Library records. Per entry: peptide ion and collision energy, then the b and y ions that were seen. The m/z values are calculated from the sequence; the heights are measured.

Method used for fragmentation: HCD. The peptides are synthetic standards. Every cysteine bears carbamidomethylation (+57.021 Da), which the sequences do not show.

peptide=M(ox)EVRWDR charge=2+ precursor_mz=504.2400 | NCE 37
175.119 68 [y1]
277.085 3 [b2]
290.146 6 [y2]
366.201 100 [y5^2]
430.722 12 [y6^2]
476.225 24 [y3]
833.361 6 [b6]

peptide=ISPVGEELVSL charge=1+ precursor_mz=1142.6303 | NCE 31
219.134 5 [y2]
397.245 9 [b4]
454.266 4 [b5]
583.309 17 [b6]
712.351 100 [b7]
825.435 49 [b8]
924.504 35 [b9]
942.514 23 [y9]
1011.536 5 [b10]

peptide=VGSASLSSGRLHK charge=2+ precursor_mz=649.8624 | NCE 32
147.113 13 [y1]
157.097 11 [b2]
244.129 23 [b3]
284.172 11 [y2]
315.166 2 [b4]
392.725 4 [y7^2]
492.783 13 [y9^2]
528.301 11 [y10^2]
571.817 21 [y11^2]
576.810 19 [b12^2]
600.328 36 [y12^2]
610.378 15 [y5]
697.410 30 [y6]
784.442 100 [y7]
902.469 6 [b10]
984.559 53 [y9]
1015.553 13 [b11]
1055.596 11 [y10]
1142.628 9 [y11]
1152.612 15 [b12]
1199.649 9 [y12]

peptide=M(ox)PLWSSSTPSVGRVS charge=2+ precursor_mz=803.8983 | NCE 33
245.095 47 [b2]
351.201 3 [y7^2]
358.180 64 [b3]
418.241 17 [y4]
544.259 24 [b4]
631.291 3 [b5]
701.394 63 [y7]
701.843 9 [b13^2]
730.381 4 [y14^2]
751.377 4 [b14^2]
802.442 14 [y8]
889.474 25 [y9]
976.506 46 [y10]
1063.538 100 [y11]
1249.617 74 [y12]
1362.701 14 [y13]
1459.754 5 [y14]

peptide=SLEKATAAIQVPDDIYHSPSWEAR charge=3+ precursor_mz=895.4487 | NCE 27
175.119 9 [y1]
201.123 41 [b2]
246.156 32 [y2]
330.166 23 [b3]
386.714 5 [b8^2]
443.256 9 [b9^2]
458.261 18 [b4]
485.230 14 [y8^2]
507.285 9 [b10^2]
529.298 55 [b5]
566.762 9 [y9^2]
623.304 14 [y10^2]
630.346 27 [b6]
680.818 14 [y11^2]
701.383 23 [b7]
745.363 73 [y6]
772.420 32 [b8]
786.857 100 [y13^2]
832.395 77 [y7]
836.392 27 [y14^2]
885.504 32 [b9]
900.421 18 [y15^2]
926.976 9 [b17^2]
956.963 23 [y16^2]
969.454 59 [y8]
992.482 23 [y17^2]
1013.563 27 [b10]
1028.000 18 [y18^2]
1078.524 27 [y19^2]
1112.631 41 [b11]
1114.043 27 [y20^2]
1132.517 36 [y9]
1178.090 9 [y21^2]
1245.601 9 [y10]
1360.628 9 [y11]
1572.708 77 [y13]
1671.776 5 [y14]
1715.885 5 [b16]

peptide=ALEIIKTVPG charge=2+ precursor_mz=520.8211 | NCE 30
173.092 100 [y2]
185.128 30 [b2]
272.160 2 [y3]
314.171 19 [b3]
427.255 11 [b4]
501.303 7 [y5]
540.339 6 [b5]
614.387 12 [y6]
668.434 2 [b6]
727.471 5 [y7]
769.482 7 [b7]
856.514 8 [y8]
868.550 7 [b8]

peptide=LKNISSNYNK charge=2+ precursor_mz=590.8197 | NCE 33
147.113 11 [y1]
242.186 41 [b2]
261.156 16 [y2]
356.229 26 [b3]
424.219 9 [y3]
469.313 6 [b4]
534.278 42 [y9^2]
538.262 6 [y4]
556.345 2 [b5]
625.294 14 [y5]
712.326 56 [y6]
757.420 3 [b7]
825.410 27 [y7]
920.484 2 [b8]
939.453 100 [y8]
1034.526 2 [b9]
1067.548 2 [y9]

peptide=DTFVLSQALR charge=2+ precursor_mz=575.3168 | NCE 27
175.119 9 [y1]
217.082 16 [b2]
288.203 7 [y2]
344.211 3 [y6^2]
359.240 9 [y3]
364.150 41 [b3]
393.745 1 [y7^2]
463.219 30 [b4]
467.279 9 [y8^2]
487.299 13 [y4]
574.331 70 [y5]
576.303 5 [b5]
687.415 100 [y6]
786.483 37 [y7]
862.430 1 [b8]
933.552 13 [y8]

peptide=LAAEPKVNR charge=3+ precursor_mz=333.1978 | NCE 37
175.119 31 [y1]
185.128 10 [b2]
256.166 6 [b3]
258.666 5 [y4^2]
289.162 20 [y2]
307.193 33 [y5^2]
388.230 67 [y3]
516.325 59 [y4]
613.378 100 [y5]
742.421 5 [y6]

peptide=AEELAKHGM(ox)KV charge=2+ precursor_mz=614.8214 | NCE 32
201.087 100 [b2]
246.181 27 [y2]
330.130 82 [b3]
443.214 34 [b4]
450.238 32 [y4]
514.781 36 [y9^2]
556.282 35 [b10^2]
579.303 23 [y10^2]
587.297 37 [y5]
715.392 21 [y6]
786.429 58 [y7]
899.513 29 [y8]
1028.556 17 [y9]

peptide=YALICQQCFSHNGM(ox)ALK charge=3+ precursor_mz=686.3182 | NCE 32
147.113 16 [y1]
235.108 100 [b2]
260.197 9 [y2]
331.234 7 [y3]
348.192 38 [b3]
461.276 2 [b4]
535.291 8 [y5]
590.766 4 [y10^2]
649.334 11 [y6]
654.795 4 [y11^2]
718.824 6 [y12^2]
786.393 9 [y7]
790.343 12 [b13^2]
798.839 43 [y13^2]
855.381 19 [y14^2]
873.425 14 [y8]
911.923 10 [y15^2]
947.442 9 [y16^2]
1020.493 8 [y9]
1180.524 11 [y10]
1308.582 4 [y11]